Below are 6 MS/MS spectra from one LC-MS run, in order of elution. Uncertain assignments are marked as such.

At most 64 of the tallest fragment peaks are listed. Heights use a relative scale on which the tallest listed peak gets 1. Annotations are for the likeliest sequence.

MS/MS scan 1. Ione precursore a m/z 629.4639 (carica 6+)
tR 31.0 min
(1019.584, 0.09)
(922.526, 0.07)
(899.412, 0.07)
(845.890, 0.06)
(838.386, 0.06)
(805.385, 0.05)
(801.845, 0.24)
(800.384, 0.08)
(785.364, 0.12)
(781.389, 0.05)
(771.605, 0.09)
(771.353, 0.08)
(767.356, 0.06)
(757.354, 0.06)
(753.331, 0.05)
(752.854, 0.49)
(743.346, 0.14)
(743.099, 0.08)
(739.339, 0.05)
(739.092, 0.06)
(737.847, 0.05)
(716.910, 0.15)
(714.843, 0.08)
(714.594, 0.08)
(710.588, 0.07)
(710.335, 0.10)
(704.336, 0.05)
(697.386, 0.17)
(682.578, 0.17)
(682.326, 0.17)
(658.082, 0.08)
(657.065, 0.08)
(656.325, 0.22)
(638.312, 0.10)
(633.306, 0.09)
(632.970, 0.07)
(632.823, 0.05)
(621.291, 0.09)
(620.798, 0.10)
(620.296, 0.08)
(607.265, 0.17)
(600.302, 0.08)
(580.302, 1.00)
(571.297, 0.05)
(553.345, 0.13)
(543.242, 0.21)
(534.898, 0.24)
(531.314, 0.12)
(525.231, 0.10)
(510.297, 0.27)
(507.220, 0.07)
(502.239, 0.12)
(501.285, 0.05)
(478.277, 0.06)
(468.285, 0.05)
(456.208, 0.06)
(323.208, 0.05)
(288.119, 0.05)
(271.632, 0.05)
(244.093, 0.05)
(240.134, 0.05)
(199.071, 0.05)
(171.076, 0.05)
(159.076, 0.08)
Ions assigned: 199.071 (b2-H2O), 323.208 (internal KPP), 456.208 (b4-H2O), 468.285 (y4-NH3), 478.277 (y13+++), 501.285 (y9-H2O++), 510.297 (y9++), 543.242 (b5-H2O), 632.970 (y16+++), 633.306 (y16+++ isotope), 656.325 (b6-H2O), 697.386 (y6), 716.910 (y13++), 743.346 (b13-NH3++), 785.364 (b7-H2O), 899.412 (b8-H2O), 922.526 (y8), 1019.584 (y9)
Plausible peptides:
#1 ESEKSLENETLNKEEDC(+57.02)HS(+79.97)PTSKPPKPDQPLK (confidence 0.25)
#2 ES(+79.97)EKSLENETLNKEEDC(+57.02)HSPTSKPPKPDQPLK (confidence 0.15)
#3 ESEKS(+79.97)LENETLNKEEDC(+57.02)HSPTSKPPKPDQPLK (confidence 0.10)
#4 ESEKSLENET(+79.97)LNKEEDC(+57.02)HSPTSKPPKPDQPLK (confidence 0.05)
#5 other (confidence 0.45)

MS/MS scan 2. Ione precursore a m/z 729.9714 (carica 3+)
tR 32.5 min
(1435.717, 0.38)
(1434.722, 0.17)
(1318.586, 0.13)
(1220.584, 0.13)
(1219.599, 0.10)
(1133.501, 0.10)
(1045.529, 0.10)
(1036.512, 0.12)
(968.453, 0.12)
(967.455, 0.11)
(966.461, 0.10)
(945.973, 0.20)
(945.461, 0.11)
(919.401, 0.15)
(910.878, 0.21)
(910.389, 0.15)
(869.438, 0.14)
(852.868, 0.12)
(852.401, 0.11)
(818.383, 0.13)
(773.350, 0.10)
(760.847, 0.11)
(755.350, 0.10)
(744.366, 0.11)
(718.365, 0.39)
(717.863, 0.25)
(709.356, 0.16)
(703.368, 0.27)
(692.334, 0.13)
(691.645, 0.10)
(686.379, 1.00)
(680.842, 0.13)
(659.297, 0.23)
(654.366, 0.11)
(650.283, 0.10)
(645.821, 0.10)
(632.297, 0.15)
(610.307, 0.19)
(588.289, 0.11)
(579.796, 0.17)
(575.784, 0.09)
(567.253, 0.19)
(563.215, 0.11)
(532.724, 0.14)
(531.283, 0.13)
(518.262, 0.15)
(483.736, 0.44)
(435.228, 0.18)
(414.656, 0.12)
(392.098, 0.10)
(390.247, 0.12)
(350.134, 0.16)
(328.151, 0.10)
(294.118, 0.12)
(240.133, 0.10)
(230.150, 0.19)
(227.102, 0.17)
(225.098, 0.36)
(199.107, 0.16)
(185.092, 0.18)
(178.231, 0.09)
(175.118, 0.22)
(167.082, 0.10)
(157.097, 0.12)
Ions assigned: 175.118 (y1), 390.247 (y3), 435.228 (y8-H3PO4++), 563.215 (b6), 567.253 (y10-H3PO4++), 659.297 (y12-H3PO4++), 703.368 (y6), 709.356 (b8-CH4SO), 755.350 (b8-H2O), 773.350 (b8), 852.401 (b9-H2O), 869.438 (y8-H3PO4), 1133.501 (y10-H3PO4)
Plausible peptides:
#1 M(+15.99)GPSSSPIPSPS(+79.97)PS(+79.97)PTDSKR (confidence 0.85)
#2 other (confidence 0.15)
PTMs: oxidation on M1, phosphorylation on S12 and phosphorylation on S14 | Matched intensity: 19%

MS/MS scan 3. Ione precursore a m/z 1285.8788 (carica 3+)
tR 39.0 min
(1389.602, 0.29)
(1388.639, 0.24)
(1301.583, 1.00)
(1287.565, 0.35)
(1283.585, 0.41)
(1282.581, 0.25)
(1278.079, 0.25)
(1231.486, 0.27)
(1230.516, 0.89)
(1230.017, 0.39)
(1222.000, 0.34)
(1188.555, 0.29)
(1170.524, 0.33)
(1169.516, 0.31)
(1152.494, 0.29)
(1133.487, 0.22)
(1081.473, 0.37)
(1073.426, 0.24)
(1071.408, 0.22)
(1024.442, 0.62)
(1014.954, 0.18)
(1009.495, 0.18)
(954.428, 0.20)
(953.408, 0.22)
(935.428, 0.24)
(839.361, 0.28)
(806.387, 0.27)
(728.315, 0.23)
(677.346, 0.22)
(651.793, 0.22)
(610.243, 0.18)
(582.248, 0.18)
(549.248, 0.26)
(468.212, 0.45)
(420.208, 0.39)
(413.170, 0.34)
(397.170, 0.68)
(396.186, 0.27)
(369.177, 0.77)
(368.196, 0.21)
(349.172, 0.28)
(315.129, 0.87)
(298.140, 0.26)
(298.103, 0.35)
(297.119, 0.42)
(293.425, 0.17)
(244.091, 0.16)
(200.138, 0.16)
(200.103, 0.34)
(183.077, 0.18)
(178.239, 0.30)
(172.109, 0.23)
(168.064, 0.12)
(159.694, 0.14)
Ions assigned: 172.109 (a2), 183.077 (b2-NH3), 200.103 (b2), 200.138 (internal AK), 244.091 (internal DQ), 297.119 (b3-H2O), 298.103 (b3-NH3), 298.140 (internal PAE), 315.129 (b3), 349.172 (y3), 396.186 (b4-H2O), 397.170 (b4-NH3), 420.208 (y4), 549.248 (y5), 582.248 (b6-H2O), 677.346 (y6), 728.315 (b7), 806.387 (y7), 839.361 (b8-NH3), 935.428 (y8), 1133.487 (y10-H3PO4), 1169.516 (b11-H2O), 1170.524 (b11-H2O isotope), 1282.581 (b12-H2O), 1283.585 (b12-NH3), 1301.583 (y12-H3PO4)
Plausible peptides:
#1 QADVADQQTTELPAENGETENQSPAS(+79.97)EEEKEAKSD (confidence 0.85)
#2 other (confidence 0.15)
PTMs: phosphorylation on S26 | Matched intensity: 50%

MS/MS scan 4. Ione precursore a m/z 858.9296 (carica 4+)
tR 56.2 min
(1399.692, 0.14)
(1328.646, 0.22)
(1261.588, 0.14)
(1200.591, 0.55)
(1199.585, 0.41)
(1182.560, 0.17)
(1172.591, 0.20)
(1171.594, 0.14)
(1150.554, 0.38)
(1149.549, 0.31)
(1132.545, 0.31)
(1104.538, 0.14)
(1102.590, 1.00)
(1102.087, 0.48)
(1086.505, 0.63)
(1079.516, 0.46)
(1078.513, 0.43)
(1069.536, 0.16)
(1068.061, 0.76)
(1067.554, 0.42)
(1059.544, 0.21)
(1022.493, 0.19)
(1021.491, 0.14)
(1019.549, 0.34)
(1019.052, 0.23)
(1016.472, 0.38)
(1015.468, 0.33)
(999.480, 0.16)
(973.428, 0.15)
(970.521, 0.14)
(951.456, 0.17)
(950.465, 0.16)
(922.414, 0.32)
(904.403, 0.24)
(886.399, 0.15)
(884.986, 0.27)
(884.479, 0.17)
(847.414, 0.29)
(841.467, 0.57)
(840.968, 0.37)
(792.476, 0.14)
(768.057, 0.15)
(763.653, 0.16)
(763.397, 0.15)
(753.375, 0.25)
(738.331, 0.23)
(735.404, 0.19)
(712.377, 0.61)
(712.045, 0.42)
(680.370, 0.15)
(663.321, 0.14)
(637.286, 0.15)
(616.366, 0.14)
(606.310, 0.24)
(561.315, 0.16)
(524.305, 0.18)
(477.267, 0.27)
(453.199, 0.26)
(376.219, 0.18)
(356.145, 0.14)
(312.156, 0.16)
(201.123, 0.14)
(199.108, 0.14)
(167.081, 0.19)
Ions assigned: 199.108 (b2), 524.305 (y10++), 616.366 (y12++), 738.331 (b7), 792.476 (y7), 840.968 (y16++), 841.467 (y16++ isotope), 884.479 (y17++), 884.986 (y17++ isotope), 904.403 (b9-H2O), 922.414 (b9), 970.521 (y19++), 1019.052 (y20++), 1019.549 (y20++ isotope), 1102.087 (y22-H3PO4++), 1102.590 (y22-H3PO4++ isotope), 1132.545 (b11)
Plausible peptides:
#1 TPSPPEEPSPLPS(+79.97)PTASPNHTLAPASPAPVRPR (confidence 0.90)
PTMs: phosphorylation on S13 | Matched intensity: 30%

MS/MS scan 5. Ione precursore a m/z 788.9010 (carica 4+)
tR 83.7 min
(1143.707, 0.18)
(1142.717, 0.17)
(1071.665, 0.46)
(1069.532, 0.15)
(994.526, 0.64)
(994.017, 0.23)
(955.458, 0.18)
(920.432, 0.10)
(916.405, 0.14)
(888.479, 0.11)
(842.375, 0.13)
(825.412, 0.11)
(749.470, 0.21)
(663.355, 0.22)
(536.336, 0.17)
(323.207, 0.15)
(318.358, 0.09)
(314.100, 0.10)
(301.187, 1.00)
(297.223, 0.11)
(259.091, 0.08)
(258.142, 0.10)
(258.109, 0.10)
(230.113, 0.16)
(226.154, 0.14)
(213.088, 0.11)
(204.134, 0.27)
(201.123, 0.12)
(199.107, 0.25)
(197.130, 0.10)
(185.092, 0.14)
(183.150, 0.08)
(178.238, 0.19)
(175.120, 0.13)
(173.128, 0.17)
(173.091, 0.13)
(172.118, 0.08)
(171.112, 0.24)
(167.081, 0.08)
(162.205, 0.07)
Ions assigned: 175.120 (y1), 185.092 (b2-H2O), 323.207 (internal PPK), 536.336 (y10++), 749.470 (y7), 842.375 (b9-H3PO4), 955.458 (b10-H3PO4), 994.017 (y19++), 1071.665 (y10), 1142.717 (y11)
Plausible peptides:
#1 TTSVS(+79.97)PSAELLPDSTSEEVAPPKPPLPGIR (confidence 0.30)
#2 TT(+79.97)SVSPSAELLPDSTSEEVAPPKPPLPGIR (confidence 0.10)
#3 T(+79.97)TSVSPSAELLPDSTSEEVAPPKPPLPGIR (confidence 0.05)
#4 TTS(+79.97)VSPSAELLPDSTSEEVAPPKPPLPGIR (confidence 0.05)
#5 other (confidence 0.50)

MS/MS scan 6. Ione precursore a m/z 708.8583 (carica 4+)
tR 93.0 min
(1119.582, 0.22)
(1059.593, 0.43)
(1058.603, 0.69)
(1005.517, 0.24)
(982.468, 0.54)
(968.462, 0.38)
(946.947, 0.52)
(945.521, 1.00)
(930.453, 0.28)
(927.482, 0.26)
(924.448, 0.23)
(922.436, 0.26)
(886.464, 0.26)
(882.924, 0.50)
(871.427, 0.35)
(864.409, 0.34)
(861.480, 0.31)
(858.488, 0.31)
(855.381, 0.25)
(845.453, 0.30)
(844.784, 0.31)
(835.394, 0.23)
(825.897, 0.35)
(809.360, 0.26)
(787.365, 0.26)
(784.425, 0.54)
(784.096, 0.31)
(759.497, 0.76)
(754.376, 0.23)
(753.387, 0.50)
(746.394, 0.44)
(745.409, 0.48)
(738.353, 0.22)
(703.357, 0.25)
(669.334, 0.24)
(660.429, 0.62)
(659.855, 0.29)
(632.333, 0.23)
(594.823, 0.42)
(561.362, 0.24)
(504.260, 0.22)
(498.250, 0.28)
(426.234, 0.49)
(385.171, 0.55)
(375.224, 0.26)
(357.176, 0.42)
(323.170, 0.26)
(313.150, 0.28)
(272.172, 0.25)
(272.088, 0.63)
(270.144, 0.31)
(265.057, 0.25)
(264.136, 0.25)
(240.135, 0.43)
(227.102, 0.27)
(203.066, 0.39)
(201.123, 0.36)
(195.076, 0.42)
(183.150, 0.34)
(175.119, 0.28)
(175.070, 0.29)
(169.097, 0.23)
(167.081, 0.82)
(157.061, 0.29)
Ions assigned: 175.070 (a2), 203.066 (b2), 272.088 (b3-H3PO4), 357.176 (internal QEV), 375.224 (y3), 385.171 (b4-H3PO4), 498.250 (b5-H3PO4), 504.260 (y4), 632.333 (y5), 745.409 (y6), 746.394 (y18+++), 784.096 (y19+++), 784.425 (y19+++ isotope), 858.488 (y7), 945.521 (y8), 1058.603 (y9)
Plausible peptides:
#1 SDS(+79.97)LILDHQWELEKLSLLQEVEK (confidence 0.95)
PTMs: phosphorylation on S3 | Matched intensity: 30%

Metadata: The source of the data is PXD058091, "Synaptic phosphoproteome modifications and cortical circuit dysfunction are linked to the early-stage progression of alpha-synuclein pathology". Biological source: Mus musculus. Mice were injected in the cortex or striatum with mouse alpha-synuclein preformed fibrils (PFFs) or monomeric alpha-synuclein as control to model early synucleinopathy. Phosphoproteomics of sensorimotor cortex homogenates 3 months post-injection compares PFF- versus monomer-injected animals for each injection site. Cortex homogenized in ammonium bicarbonate with inhibitors, acetone precipitated, reduced/alkylated (iodoethanol), barocycler trypsin digestion, C18 desalting, PolyMAC phosphopeptide enrichment; nanoLC C18 160-min gradient, Orbitrap Fusion Lumos DDA HCD. Sample details: strain: C57; material: sensorimotor cortex homogenate; treatment: alpha-synuclein preformed fibrils; time: 3 months post-injection; extract: phosphopeptide enrichment (PolyMAC). Proteolytic enzyme: trypsin. Note that the data were acquired on Orbitrap Fusion Lumos with HCD fragmentation.